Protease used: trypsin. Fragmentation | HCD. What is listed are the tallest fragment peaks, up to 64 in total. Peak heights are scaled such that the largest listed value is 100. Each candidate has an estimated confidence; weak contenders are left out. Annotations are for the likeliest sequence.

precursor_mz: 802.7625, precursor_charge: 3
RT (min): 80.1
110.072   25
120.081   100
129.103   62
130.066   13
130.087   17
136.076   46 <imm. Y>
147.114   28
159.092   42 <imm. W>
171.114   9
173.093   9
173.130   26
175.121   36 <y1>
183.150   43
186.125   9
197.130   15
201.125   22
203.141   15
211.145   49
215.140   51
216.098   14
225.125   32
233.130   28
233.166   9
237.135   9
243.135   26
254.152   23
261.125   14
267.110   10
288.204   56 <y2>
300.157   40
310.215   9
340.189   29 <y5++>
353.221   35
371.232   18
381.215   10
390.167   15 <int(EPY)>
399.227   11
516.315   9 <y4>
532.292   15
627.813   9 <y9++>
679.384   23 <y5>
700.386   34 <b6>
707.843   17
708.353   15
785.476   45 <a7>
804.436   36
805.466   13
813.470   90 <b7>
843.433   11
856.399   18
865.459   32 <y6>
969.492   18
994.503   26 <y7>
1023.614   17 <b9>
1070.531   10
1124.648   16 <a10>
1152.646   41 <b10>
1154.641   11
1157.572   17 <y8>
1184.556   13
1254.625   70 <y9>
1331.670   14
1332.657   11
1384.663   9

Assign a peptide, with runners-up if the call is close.
RILEMGLPLEPYEWYLDLR (prob. 90%)

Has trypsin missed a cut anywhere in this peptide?
Missed sites: 1, after R1.

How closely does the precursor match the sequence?
The m/z calculates to 802.7557, so the error is +8.4 ppm.

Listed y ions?
y1, y2, y4, y5, y6, y7, y8 and y9.

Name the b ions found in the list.
b6, b7, b9 and b10.